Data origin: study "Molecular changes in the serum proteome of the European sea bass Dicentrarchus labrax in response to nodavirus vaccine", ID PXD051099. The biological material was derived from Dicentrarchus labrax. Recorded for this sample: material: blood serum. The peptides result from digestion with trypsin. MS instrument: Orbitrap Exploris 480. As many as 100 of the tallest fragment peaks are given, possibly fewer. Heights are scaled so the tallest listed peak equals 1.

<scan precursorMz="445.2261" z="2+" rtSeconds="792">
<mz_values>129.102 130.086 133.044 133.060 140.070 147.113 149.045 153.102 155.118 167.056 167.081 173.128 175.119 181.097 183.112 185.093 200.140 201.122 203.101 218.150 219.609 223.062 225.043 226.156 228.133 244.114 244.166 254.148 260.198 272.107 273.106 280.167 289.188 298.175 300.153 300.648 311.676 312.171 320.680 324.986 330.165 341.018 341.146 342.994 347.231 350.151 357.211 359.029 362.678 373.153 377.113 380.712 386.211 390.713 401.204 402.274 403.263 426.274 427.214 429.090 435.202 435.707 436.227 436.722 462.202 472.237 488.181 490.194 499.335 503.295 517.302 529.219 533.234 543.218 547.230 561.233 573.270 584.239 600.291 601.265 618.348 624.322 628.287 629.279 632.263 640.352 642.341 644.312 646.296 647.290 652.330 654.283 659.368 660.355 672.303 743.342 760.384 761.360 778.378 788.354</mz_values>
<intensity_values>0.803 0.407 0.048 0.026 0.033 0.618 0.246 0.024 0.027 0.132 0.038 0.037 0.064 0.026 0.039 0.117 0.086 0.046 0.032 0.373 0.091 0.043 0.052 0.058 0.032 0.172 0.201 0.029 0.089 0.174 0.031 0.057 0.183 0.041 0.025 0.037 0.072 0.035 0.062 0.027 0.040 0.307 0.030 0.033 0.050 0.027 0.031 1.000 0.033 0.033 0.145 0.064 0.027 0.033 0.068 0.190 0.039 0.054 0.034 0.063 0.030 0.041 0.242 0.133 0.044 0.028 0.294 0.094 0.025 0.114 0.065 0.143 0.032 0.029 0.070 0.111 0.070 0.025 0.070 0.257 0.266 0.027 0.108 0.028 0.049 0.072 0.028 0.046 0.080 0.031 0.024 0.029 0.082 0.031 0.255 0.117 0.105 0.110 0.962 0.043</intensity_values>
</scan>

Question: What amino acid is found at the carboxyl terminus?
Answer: Lysine (K).

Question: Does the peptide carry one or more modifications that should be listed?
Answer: Modified: yes (carbamidomethylation on C4).

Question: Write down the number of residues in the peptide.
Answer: 7 residues in total.

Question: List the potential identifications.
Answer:
  KEVC[Carbamidomethyl]EPK - 0.85

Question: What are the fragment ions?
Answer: y1 = 147.113; y2 = 244.166; y4 = 533.234; y6 = 761.360; b3 = 357.211; b5 = 646.296; b6 = 743.342; y1-H2O = 129.102; y1-NH3 = 130.086; y2-H2O = 226.156; b5-H2O = 628.287; precursor-H2O²⁺ = 436.227; C(cam) immonium = 133.044

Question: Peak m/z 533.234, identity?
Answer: At m/z 533.234: y4, corresponding to the last 4 residues (CEPK), charge 1+.